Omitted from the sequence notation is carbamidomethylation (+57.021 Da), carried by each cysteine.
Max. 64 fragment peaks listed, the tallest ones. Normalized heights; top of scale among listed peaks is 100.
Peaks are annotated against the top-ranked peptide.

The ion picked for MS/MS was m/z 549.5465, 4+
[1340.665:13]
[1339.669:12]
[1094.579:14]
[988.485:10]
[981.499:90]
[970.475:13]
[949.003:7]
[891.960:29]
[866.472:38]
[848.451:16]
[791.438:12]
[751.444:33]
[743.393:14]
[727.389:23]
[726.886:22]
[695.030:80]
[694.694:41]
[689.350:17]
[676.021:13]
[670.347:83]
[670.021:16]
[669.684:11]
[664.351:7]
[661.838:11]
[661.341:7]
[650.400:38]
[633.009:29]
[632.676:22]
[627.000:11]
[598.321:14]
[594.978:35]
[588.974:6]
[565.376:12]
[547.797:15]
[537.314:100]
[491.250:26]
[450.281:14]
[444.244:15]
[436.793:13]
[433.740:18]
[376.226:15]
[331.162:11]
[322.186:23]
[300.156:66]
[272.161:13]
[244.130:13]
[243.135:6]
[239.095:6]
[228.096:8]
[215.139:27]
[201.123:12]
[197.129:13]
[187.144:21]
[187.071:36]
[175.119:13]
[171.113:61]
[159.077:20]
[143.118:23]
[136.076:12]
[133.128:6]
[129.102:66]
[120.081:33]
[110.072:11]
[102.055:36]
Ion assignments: y1 +R 175.119; y2 +F 322.186; y3 +K 450.281; y4 +S 537.314; y5 +I 650.400; y6 +T 751.444; y6++ 376.226; y7 +D 866.472; y7++ 433.740; y8 +D 981.499; y8++ 491.250; y9 +I 1094.579; y9++ 547.797; y10++ +T 598.321; y12 +GS 1339.669; y12++ 670.347; y13++ +I 726.886; y15++ +DK 848.451; y16++ +S 891.960; y16+++ 594.978; y17+++ +L 632.676; y19+++ +GE 694.694; b2 +LG 171.113; b3 +E 300.156; b7 743.393; y12-H2O++ 661.341; y12-NH3++ 661.838; a2 143.118; a3 272.161; internal-GE-CO 159.077; internal-GE 187.071; internal-TI-CO 187.144; internal-TI-H2O 197.129; internal-LS 201.123; internal-TI 215.139; internal-EL 243.135; internal-DK 244.130; internal-SDK 331.162; internal-LSDK 444.244; E immonium 102.055; F immonium 120.081; y17+++ M+1 633.009; y19+++ M+1 695.030; y13++ M+1 727.389; y12 M+1 1340.665
Potential peptides:
1) LGELSDKIGSTIDDTISKFR (prob. 99%)
Modifications: none
Molecular formula: C95H159N25O34
Monoisotopic mass: 2194.1481 Da
Mass error: +4.0 ppm
Matched intensity: 83%
Backbone bonds with an ion: 17 of 19
Source protein: Clathrin interactor 1 (CLINT1, Q14677)
Protein positions: 201-220
Taxon: Homo sapiens
Observed mass: 2194.157 Da

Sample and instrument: The analysed material came from Homo sapiens. Experimental condition: extract: whole proteome; method: triplex SILAC (light/medium/heavy), basic reversed-phase fractionation, Q Exactive; silac mix: light DMSO, medium lenalidomide 1 uM, heavy lenalidomide 10 uM; fraction: 02. The enzyme used for digestion was trypsin. The peptide ions were fragmented by HCD.